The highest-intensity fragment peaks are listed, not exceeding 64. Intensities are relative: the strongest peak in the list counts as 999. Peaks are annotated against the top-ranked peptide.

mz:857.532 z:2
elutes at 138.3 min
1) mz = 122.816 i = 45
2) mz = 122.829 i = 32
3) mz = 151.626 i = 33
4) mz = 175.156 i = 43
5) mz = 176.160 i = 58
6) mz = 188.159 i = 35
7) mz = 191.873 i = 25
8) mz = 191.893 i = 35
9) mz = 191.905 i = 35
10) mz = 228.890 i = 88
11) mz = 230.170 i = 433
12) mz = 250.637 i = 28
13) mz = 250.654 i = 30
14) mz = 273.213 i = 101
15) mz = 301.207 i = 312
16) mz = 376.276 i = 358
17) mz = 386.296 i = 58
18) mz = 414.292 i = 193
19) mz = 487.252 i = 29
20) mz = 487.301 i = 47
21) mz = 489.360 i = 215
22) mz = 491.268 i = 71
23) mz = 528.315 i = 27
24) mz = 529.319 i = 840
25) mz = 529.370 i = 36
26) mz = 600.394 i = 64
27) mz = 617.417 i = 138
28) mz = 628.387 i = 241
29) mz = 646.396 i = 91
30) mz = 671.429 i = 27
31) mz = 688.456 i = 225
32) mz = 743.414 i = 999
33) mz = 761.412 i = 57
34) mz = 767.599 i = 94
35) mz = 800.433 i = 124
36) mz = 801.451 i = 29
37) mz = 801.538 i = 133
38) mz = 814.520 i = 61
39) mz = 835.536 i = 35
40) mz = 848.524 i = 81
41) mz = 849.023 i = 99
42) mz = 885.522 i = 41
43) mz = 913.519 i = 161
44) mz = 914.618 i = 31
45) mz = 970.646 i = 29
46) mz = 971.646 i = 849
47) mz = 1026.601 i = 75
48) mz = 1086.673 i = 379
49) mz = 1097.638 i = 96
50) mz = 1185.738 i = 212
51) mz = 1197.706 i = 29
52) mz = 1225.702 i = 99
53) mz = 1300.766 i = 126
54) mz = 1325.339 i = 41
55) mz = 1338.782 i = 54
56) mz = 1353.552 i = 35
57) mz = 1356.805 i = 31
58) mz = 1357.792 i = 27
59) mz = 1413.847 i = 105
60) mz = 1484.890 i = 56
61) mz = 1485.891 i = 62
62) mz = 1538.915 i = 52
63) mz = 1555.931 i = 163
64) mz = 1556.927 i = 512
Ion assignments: 230.17: tag ion, 273.21: a1, 301.21: b1, 376.28: y1, 386.30: a2, 414.29: b2, 489.36: y2, 529.32: b3, 600.39: y3-NH3, 617.42: y3, 628.39: b4, 671.43: y4-NH3, 688.46: y4, 743.41: b5, 800.43: b6, 801.54: y5, 848.52: parent-H2O++, 849.02: parent-NH3++, 885.52: a7, 913.52: b7, 914.62: y6, 971.65: y7, 1026.60: b8, 1086.67: y8, 1097.64: b9, 1185.74: y9, 1197.71: a10, 1225.70: b10, 1300.77: y10, 1338.78: b11, 1413.85: y11
Ranked matches:
* [TMT6plex]-ALDVDGIIAQLK[TMT6plex] | 0.99
Theoretical neutral mass: 1713.0442 Da | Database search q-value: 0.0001

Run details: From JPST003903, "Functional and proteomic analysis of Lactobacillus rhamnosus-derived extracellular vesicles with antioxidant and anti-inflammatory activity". This sample is of Lacticaseibacillus rhamnosus origin. Sample details: strain: BS-Pro-8 (KCTC 15876BP); material: bacterial vesicles (extracellular vesicles and cell-derived vesicles, pooled); method: TMT 6-plex, nano-LC C18, Orbitrap Exploris 480; tmt channels: extracellular vesicles and cell-derived vesicles. enzyme=trypsin. Spectra were acquired by HCD fragmentation.